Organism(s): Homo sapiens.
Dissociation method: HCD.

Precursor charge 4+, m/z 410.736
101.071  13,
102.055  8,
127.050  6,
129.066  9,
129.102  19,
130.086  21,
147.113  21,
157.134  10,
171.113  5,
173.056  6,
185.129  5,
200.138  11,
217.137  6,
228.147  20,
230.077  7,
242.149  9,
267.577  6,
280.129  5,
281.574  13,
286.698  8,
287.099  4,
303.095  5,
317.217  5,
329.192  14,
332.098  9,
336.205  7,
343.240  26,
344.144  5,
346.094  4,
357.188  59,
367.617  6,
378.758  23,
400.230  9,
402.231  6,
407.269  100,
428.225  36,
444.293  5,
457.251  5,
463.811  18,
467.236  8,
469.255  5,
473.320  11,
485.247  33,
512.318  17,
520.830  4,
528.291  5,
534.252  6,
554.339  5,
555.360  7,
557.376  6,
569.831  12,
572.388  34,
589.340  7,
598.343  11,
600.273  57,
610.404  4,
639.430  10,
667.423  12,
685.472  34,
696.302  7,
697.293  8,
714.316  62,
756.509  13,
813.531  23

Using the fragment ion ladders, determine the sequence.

Precursor m/z 410.736 at 4+ works out to 1638.915 Da neutral mass.

y ladder (C-terminus first), start = water + proton (19.018):
y1 147.113: +128.095 = K
y3 317.217: +170.104 = a mass that would fit A + V, or G + L/I
y4 473.320: +156.103 = R
y5 572.388: +99.068 = V
y6 685.472: +113.084 = L/I
y7 756.509: +71.037 = A
y8 813.531: +57.022 = G
Step from the final y ion to the whole peptide (MH+): 826.39 = a gap (residues unknown)

From a start of one proton (1.007), the b ions read from the N-terminal end:
b2 228.147: +227.140 = a mass that would fit A + R, or L/I + N, or Q + V
b3 357.188: +129.041 = E
b4 428.225: +71.037 = A
b5 485.247: +57.022 = G
b6 600.273: +115.026 = D
b7 714.316: +114.043 = N

Between the cleavages of b 714.316 and y 813.531, by the precursor mass: 113.08 = L/I

Sequence with mass gaps: <227.140>EAGDNLGALVR<170.104>K. Each L may be isoleucine.

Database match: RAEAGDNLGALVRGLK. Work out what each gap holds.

227.140 = RA (calculated 227.138)
170.104 = GL (calculated 170.106)
The peptide's calculated mass is 1638.917 Da.

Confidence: 99%
Assigned peaks: 147.113 is y1 | 317.217 is y3 | 473.320 is y4 | 572.388 is y5 | 286.698 is y5^2 | 685.472 is y6 | 343.240 is y6^2 | 756.509 is y7 | 378.758 is y7^2 | 813.531 is y8 | 407.269 is y8^2 | 463.811 is y9^2 | 520.830 is y10^2 | 228.147 is b2 | 357.188 is b3 | 428.225 is b4 | 485.247 is b5 | 600.273 is b6 | 714.316 is b7 | 129.102 is y1-H2O | 130.086 is y1-NH3 | 555.360 is y5-NH3 | 512.318 is y10-NH3^2 | 569.831 is y11-NH3^2 | 598.343 is y12-NH3^2 | 467.236 is b5-H2O | 696.302 is b7-H2O | 697.293 is b7-NH3 | 329.192 is a3 | 400.230 is a4 | 457.251 is a5 | 101.071 is int. AG-CO | 129.066 is int. AG | 157.134 is int. AL-CO | 171.113 is int. LG | 173.056 is int. GD | 185.129 is int. AL | 230.077 is int. DN | 242.149 is int. LGA | 287.099 is int. GDN | 102.055 is imm E